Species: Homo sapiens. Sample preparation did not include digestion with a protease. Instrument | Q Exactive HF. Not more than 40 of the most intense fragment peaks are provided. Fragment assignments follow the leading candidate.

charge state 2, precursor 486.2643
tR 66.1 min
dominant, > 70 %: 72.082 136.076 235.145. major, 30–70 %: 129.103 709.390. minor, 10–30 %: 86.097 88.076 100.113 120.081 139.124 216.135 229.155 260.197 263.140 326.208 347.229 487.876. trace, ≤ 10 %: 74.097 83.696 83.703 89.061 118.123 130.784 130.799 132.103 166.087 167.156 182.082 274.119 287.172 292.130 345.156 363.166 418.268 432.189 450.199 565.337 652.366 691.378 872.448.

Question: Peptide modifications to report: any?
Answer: None.

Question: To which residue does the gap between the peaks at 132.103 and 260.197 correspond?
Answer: Subtraction gives 128.094, which matches the residue mass of lysine (K) (128.095).

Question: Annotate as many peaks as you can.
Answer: {"y1": 132.10, "y2": 260.20, "y3": 347.23, "y4": 418.27, "y5": 565.34, "y6": 652.37, "y7": 709.39, "y8": 872.45, "b2": 263.14, "y7-H2O": 691.38, "a2": 235.15, "internal-SK": 216.14, "internal-GSF-H2O": 274.12, "internal-ASK": 287.17, "internal-GSF": 292.13, "internal-GSFA": 363.17, "imm V": 72.08, "imm L/I": 86.10, "imm F": 120.08, "imm Y": 136.08}

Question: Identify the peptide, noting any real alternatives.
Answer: VYGSFASKL, probability 99%

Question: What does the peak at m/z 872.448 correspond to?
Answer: m/z 872.448 is assigned as y8, that is, the last 8 residues (YGSFASKL), charge 1+.

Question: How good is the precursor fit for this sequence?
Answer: From the calculated m/z, 486.2635, an error of +1.7 ppm follows.

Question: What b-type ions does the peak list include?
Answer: b2.

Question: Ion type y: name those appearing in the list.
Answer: y1, y2, y3, y4, y5, y6, y7 and y8.